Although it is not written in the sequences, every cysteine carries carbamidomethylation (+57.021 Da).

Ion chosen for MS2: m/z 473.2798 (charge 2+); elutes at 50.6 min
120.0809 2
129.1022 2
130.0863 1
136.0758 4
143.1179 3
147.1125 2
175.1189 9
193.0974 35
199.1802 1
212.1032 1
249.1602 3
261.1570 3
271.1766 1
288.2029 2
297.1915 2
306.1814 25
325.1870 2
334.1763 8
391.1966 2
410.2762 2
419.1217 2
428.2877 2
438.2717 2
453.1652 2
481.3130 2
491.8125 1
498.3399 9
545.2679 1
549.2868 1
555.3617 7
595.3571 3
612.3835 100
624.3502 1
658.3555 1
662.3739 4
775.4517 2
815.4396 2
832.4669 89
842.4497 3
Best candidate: not identified
Observed mass: 944.545 Da

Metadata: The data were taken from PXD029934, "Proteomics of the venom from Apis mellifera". Sample organism: Apis mellifera. Experimental condition: material: crude venom. Proteins were proteolysed with trypsin. Instrument = Q Exactive HF-X.